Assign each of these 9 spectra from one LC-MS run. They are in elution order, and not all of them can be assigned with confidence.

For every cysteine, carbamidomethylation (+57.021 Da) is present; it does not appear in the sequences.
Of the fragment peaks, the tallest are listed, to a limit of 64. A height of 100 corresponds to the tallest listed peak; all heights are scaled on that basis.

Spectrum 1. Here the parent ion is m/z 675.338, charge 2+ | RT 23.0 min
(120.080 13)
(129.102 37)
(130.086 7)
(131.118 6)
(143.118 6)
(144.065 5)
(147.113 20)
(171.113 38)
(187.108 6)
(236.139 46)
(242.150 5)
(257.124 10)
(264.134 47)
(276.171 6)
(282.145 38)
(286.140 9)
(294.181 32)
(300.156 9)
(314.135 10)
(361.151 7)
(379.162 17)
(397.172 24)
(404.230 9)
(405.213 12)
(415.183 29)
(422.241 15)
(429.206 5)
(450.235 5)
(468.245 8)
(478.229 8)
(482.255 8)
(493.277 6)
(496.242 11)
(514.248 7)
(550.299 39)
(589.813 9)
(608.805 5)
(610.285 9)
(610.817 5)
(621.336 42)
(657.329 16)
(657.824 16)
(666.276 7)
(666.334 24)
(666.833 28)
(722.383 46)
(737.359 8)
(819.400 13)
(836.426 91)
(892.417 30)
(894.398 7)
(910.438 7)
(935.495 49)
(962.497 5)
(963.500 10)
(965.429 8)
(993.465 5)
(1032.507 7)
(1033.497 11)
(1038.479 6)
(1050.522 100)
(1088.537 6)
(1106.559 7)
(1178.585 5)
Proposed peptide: (ac)-EKDVNTAGAQFK (prob. 0.90)
Intensity explained: 67%
Ions assigned:
* 120.080 = F immonium
* 129.102 = y1-H2O
* 130.086 = y1-NH3
* 144.065 = a1
* 147.113 = y1
* 257.124 = GAQ internal
* 276.171 = y2-H2O
* 282.145 = b2-H2O
* 294.181 = y2
* 300.156 = b2
* 397.172 = b3-H2O
* 404.230 = y3-H2O
* 405.213 = y3-NH3
* 415.183 = b3
* 422.241 = y3
* 429.206 = b8^2
* 493.277 = y4
* 496.242 = b4-H2O
* 514.248 = b4
* 550.299 = y5
* 589.813 = y11^2
* 610.285 = b5-H2O
* 621.336 = y6
* 666.334 = precursor-H2O^2
* 666.833 = precursor-H2O^2 iso1
* 722.383 = y7
* 819.400 = y8-NH3
* 836.426 = y8
* 935.495 = y9
* 1032.507 = y10-H2O
* 1033.497 = y10-NH3
* 1038.479 = b10-H2O
* 1050.522 = y10

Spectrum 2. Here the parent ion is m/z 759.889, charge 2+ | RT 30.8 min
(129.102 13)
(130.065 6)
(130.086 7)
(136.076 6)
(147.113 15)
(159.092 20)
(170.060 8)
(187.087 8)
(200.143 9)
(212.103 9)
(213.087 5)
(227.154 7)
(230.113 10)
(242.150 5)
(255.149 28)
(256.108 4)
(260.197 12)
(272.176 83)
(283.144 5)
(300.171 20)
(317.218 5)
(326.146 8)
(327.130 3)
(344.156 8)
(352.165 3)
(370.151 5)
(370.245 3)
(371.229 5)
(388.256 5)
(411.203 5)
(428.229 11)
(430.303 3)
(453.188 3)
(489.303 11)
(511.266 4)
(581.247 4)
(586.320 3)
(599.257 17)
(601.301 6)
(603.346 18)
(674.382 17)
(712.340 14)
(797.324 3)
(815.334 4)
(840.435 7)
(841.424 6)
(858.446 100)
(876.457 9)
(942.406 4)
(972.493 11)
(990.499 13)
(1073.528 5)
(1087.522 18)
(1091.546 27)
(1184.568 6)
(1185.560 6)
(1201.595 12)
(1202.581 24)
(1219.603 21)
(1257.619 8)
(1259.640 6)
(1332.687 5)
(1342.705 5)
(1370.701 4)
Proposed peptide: WIQTNW(ox)ANTQIK (prob. 0.90)
Intensity explained: 71%
Ions assigned:
* 129.102 = y1-H2O
* 130.086 = y1-NH3
* 147.113 = y1
* 159.092 = W immonium
* 212.103 = QT-H2O internal
* 230.113 = QT internal
* 242.150 = IQ internal
* 260.197 = y2
* 272.176 = a2
* 300.171 = b2
* 326.146 = QTN-H2O internal
* 344.156 = QTN internal
* 370.245 = y3-H2O
* 371.229 = y3-NH3
* 388.256 = y3
* 411.203 = b3-NH3
* 428.229 = b3
* 489.303 = y4
* 511.266 = b4-H2O
* 586.320 = y5-NH3
* 601.301 = y10-H2O^2
* 603.346 = y5
* 674.382 = y6
* 858.446 = y7-H2O
* 876.457 = y7
* 972.493 = y8-H2O
* 990.499 = y8
* 1073.528 = y9-H2O
* 1091.546 = y9
* 1201.595 = y10-H2O
* 1202.581 = y10-NH3
* 1219.603 = y10
* 1332.687 = y11

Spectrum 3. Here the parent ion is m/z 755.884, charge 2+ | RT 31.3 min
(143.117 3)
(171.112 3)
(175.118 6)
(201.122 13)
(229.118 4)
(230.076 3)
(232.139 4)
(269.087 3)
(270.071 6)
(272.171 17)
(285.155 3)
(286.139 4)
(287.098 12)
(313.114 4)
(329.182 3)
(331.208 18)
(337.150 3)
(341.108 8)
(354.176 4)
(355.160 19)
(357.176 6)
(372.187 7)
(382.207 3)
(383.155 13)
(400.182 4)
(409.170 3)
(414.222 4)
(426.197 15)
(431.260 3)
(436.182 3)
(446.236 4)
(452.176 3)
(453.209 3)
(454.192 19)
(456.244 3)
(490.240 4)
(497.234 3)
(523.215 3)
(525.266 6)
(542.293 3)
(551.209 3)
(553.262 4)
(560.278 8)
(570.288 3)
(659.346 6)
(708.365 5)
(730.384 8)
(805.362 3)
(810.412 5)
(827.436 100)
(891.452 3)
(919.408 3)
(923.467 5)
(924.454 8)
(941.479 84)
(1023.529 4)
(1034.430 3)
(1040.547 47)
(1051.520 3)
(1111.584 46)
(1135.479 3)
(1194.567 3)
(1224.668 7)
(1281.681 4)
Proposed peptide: NN(deam)GLAVNPAVNDVGR (prob. 0.99)
Intensity explained: 76%
Ions assigned:
* 143.117 = GL-CO internal
* 171.112 = GL internal
* 175.118 = y1
* 230.076 = b2
* 232.139 = y2
* 269.087 = b3-H2O
* 270.071 = b3-NH3
* 285.155 = AVN internal
* 286.139 = N(deam)GL internal
* 287.098 = b3
* 331.208 = y3
* 357.176 = N(deam)GLA internal
* 372.187 = a4
* 382.207 = AVNP internal
* 383.155 = b4-NH3
* 400.182 = b4
* 414.222 = y8^2
* 446.236 = y4
* 453.209 = b5-H2O
* 454.192 = b5-NH3
* 497.234 = PAVND internal
* 542.293 = a6
* 553.262 = b6-NH3
* 560.278 = y5
* 570.288 = b6
* 659.346 = y6
* 730.384 = y7
* 810.412 = y8-NH3
* 827.436 = y8
* 923.467 = y9-H2O
* 924.454 = y9-NH3
* 941.479 = y9
* 1023.529 = y10-NH3
* 1040.547 = y10
* 1111.584 = y11
* 1224.668 = y12
* 1281.681 = y13

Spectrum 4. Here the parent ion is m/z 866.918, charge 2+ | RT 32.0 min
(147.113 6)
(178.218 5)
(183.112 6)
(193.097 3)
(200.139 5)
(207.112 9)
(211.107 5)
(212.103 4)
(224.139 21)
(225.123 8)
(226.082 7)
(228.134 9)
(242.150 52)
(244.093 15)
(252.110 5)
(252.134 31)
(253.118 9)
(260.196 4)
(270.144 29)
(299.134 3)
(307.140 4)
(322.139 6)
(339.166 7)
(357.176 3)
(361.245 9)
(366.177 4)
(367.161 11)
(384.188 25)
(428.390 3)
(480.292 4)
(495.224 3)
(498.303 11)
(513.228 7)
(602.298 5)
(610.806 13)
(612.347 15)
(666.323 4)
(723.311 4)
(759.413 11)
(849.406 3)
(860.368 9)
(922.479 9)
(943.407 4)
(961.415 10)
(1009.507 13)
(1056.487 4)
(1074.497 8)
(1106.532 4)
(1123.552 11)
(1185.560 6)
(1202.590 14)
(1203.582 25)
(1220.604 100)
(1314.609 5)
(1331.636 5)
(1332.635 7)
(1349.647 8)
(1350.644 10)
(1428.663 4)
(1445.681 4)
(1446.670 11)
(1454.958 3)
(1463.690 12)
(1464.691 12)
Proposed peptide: (ac)-NLNEPNSYFNHTLK (prob. 0.65)
Ions assigned:
* 147.113 = y1
* 200.139 = LN-CO internal
* 212.103 = PN internal
* 226.082 = NE-H2O internal
* 228.134 = LN internal
* 242.150 = a2
* 244.093 = NE internal
* 252.110 = NH internal
* 252.134 = b2-H2O
* 253.118 = b2-NH3
* 260.196 = y2
* 270.144 = b2
* 299.134 = PNS internal
* 339.166 = LNE-H2O internal
* 357.176 = LNE internal
* 361.245 = y3
* 366.177 = b3-H2O
* 367.161 = b3-NH3
* 384.188 = b3
* 480.292 = y4-H2O
* 495.224 = b4-H2O
* 498.303 = y4
* 513.228 = b4
* 602.298 = y10-NH3^2
* 610.806 = y10^2
* 612.347 = y5
* 666.323 = y11-H2O^2
* 723.311 = PNSYFN internal
* 759.413 = y6
* 922.479 = y7
* 1009.507 = y8
* 1106.532 = y9-NH3
* 1123.552 = y9
* 1202.590 = y10-H2O
* 1203.582 = y10-NH3
* 1220.604 = y10
* 1331.636 = y11-H2O
* 1332.635 = y11-H2O iso1
* 1349.647 = y11
* 1350.644 = y11 iso1
* 1445.681 = y12-H2O
* 1446.670 = y12-NH3
* 1463.690 = y12
* 1464.691 = y12 iso1

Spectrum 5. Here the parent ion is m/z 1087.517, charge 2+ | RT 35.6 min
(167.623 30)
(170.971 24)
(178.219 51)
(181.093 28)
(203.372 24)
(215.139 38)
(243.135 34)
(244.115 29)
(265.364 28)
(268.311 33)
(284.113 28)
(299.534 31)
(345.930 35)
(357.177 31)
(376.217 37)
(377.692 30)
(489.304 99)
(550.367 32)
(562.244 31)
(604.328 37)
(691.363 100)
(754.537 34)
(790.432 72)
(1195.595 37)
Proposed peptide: IENASYSDVQNYVSN(deam)LQTK (prob. 0.90)
Intensity explained: 51%
Ions assigned:
* 215.139 = a2
* 243.135 = b2
* 357.177 = b3
* 376.217 = y3
* 489.304 = y4
* 604.328 = y5
* 691.363 = y6
* 790.432 = y7
* 1195.595 = y10

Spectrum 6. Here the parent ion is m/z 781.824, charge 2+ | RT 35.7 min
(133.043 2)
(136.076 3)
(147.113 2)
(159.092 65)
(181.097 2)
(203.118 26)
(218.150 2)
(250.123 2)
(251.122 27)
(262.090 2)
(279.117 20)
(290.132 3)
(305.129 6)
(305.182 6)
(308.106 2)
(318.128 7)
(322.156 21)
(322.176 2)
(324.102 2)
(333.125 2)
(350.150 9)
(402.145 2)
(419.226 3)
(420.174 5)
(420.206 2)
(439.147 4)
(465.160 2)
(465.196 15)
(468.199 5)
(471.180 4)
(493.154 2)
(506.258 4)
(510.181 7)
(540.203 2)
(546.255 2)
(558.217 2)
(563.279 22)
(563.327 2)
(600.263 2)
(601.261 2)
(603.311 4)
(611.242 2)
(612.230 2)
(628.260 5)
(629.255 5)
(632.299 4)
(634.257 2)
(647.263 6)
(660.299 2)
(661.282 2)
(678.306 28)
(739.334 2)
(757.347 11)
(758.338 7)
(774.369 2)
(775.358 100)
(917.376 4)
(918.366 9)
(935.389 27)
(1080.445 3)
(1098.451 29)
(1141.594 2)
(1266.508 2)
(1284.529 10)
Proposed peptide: FMWYCPN(deam)GSNSAK (prob. 0.99)
Intensity explained: 83%
Ions assigned:
* 133.043 = C(cam) immonium
* 136.076 = Y immonium
* 147.113 = y1
* 159.092 = W immonium
* 218.150 = y2
* 251.122 = a2
* 279.117 = b2
* 290.132 = MW-CO internal
* 305.182 = y3
* 318.128 = MW internal
* 322.156 = WY-CO internal
* 324.102 = YC internal
* 350.150 = WY internal
* 419.226 = y4
* 465.196 = b3
* 468.199 = y9^2
* 506.258 = y5
* 510.181 = WYC internal
* 546.255 = y6-NH3
* 558.217 = PN(deam)GSNS internal
* 563.279 = y6
* 600.263 = a4
* 628.260 = b4
* 634.257 = y11-NH3^2
* 660.299 = y7-H2O
* 661.282 = y7-NH3
* 678.306 = y7
* 757.347 = y8-H2O
* 758.338 = y8-NH3
* 775.358 = y8
* 917.376 = y9-H2O
* 918.366 = y9-NH3
* 935.389 = y9
* 1080.445 = y10-H2O
* 1098.451 = y10
* 1284.529 = y11

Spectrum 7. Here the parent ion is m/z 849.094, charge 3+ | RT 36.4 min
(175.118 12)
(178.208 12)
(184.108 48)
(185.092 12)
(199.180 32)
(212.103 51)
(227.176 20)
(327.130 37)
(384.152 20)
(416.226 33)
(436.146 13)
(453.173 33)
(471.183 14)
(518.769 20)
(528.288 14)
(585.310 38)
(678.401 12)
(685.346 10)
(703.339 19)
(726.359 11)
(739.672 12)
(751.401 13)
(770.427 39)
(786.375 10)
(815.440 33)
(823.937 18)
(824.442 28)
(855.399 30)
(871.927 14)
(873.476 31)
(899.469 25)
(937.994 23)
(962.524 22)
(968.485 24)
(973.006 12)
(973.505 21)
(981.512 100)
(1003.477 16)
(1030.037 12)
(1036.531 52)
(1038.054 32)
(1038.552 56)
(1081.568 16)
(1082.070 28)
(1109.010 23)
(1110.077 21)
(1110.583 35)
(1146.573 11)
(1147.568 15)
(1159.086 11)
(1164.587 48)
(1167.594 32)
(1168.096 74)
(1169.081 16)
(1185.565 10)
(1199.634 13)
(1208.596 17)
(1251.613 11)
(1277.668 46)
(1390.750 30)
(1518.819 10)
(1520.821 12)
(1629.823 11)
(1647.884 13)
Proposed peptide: (+26)-NADGSISEVQQLIQHEGKGPNAAR (prob. 0.90)
Intensity explained: 74%
Ions assigned:
* 175.118 = y1
* 184.108 = a2
* 199.180 = LI-CO internal
* 212.103 = b2
* 227.176 = LI internal
* 327.130 = b3
* 384.152 = b4
* 453.173 = b5-H2O
* 471.183 = b5
* 518.769 = y10^2
* 528.288 = y5
* 585.310 = y6
* 751.401 = y14-NH3^2
* 770.427 = y8
* 823.937 = y15^2
* 824.442 = y15^2 iso1
* 873.476 = y16^2
* 899.469 = y9
* 937.994 = y17^2
* 973.006 = y18-NH3^2
* 973.505 = y18-NH3^2 iso1
* 981.512 = y18^2
* 1036.531 = y10
* 1038.054 = y19^2
* 1038.552 = y19^2 iso1
* 1081.568 = y20^2
* 1082.070 = y20^2 iso1
* 1110.077 = y21^2
* 1110.583 = y21^2 iso1
* 1146.573 = y11-H2O
* 1147.568 = y11-NH3
* 1159.086 = y22-NH3^2
* 1164.587 = y11
* 1167.594 = y22^2
* 1168.096 = y22^2 iso1
* 1277.668 = y12
* 1390.750 = y13
* 1518.819 = y14

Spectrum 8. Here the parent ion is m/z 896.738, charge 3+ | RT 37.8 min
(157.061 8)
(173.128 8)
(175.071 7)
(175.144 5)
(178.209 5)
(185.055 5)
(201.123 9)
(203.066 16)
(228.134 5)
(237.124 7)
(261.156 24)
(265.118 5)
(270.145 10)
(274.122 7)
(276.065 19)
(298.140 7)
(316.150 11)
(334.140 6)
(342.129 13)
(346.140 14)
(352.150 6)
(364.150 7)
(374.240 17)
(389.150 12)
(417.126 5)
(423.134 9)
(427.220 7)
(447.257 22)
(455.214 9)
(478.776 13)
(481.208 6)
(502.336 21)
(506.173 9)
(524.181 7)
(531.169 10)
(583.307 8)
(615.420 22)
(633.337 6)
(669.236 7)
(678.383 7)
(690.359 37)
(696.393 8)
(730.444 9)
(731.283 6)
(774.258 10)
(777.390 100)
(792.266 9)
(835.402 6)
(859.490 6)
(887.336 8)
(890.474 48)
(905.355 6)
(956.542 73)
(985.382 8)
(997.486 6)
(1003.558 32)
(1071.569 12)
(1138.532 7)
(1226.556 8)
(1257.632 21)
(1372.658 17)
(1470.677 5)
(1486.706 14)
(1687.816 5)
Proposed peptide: SDICDFTYSINN(deam)GEDPEDIKINK (prob. 0.90)
Intensity explained: 47%
Ions assigned:
* 175.071 = a2
* 185.055 = b2-H2O
* 203.066 = b2
* 261.156 = y2
* 298.140 = b3-H2O
* 316.150 = b3
* 334.140 = TYS-H2O internal
* 342.129 = EDP internal
* 346.140 = DFT-H2O internal
* 352.150 = TYS internal
* 364.150 = DFT internal
* 374.240 = y3
* 389.150 = DIC internal
* 417.126 = N(deam)GED internal
* 423.134 = CDF internal
* 455.214 = PEDI internal
* 478.776 = y8^2
* 502.336 = y4
* 524.181 = CDFT internal
* 583.307 = PEDIK internal
* 615.420 = y5
* 696.393 = PEDIKI internal
* 730.444 = y6
* 835.402 = y15-NH3^2
* 859.490 = y7
* 956.542 = y8
* 1071.569 = y9
* 1257.632 = y11
* 1372.658 = y12
* 1486.706 = y13

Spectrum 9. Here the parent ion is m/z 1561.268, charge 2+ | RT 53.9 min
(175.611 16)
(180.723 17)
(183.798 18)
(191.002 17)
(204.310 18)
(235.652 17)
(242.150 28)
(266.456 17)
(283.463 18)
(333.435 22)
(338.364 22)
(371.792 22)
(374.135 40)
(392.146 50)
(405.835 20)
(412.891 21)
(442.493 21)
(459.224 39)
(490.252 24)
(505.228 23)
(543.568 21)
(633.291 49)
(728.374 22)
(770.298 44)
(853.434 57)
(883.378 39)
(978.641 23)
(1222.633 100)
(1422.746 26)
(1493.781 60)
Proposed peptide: EFDIQIPDDQAENIATVGQAISYIE(me)EAK (prob. 0.20); EFDIQIPDDQAENIATVGQAISYIEE(me)AK (prob. 0.20)
Ions assigned for the first candidate:
* 242.150 = IQ internal
* 374.135 = b3-H2O
* 392.146 = b3
* 490.252 = y4
* 505.228 = b4
* 633.291 = b5
* 728.374 = b6-H2O
* 853.434 = y7
* 1222.633 = y11
* 1422.746 = y13
* 1493.781 = y14

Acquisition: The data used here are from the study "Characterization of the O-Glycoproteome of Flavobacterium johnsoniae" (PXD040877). Biological source: Flavobacterium johnsoniae UW101. Sample conditions: strain: UW101; extract: SDS-PAGE gel bands, trypsin digest. enzyme=trypsin. Acquired on Orbitrap Fusion Lumos.